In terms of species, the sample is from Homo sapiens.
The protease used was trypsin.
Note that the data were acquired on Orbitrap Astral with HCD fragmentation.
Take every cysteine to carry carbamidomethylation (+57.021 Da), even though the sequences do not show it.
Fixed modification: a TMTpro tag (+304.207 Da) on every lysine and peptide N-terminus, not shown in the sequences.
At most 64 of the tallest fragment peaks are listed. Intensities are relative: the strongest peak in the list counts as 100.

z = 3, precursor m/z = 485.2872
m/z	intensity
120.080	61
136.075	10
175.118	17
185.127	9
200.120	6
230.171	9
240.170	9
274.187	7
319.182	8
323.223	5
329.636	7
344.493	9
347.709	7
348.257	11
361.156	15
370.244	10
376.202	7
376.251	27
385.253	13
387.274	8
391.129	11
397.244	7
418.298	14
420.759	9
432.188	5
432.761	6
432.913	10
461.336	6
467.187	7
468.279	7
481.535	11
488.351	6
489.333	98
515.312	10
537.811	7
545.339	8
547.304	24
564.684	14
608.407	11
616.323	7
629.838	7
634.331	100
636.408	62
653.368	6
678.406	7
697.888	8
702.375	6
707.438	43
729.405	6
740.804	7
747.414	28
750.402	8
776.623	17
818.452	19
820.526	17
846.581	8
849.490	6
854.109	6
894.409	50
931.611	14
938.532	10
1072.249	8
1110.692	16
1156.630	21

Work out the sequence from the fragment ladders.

The precursor has m/z 485.2872 and charge 3+, which gives a neutral mass of 1452.840 Da.

y ions in order from the C-terminus, measured from water plus a proton (19.018):
y1 175.118: +156.100 = R
y2 274.187: +99.069 = V
y3 387.274: +113.087 = L/I
y4 547.304: +160.030 = C(+57.02)
y5 634.331: +87.027 = S
y6 747.414: +113.083 = L/I
y7 818.452: +71.038 = A
Intact peptide (MH+) less the final y ion: 635.40 = an unread stretch

b ladder from the N-terminus, baseline proton = 1.007:
b1 376.251: +375.244 = A with the terminal +304.21
b2 489.333: +113.082 = L/I
b3 636.408: +147.075 = F
b4 707.438: +71.030 = A
b5 820.526: +113.088 = L/I

The peptide matched here is ALFAISCLVR; its mass is calculated as 1452.845 Da. The steps do not tell L from I, so the letters chosen there are not shown by the ladders.

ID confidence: 99%
Matched peaks: imm. F 120.080, y1 175.118, AI internal 185.127, y2 274.187, a1 348.257, ISC internal 361.156, y3-NH3 370.244, b1 376.251, y3 387.274, AISC internal 432.188, a2 461.336, b2 489.333, y4 547.304, a3 608.407, y5-H2O 616.323, y5 634.331, b3 636.408, b4 707.438, y6-H2O 729.405, y6 747.414, y7 818.452, b5 820.526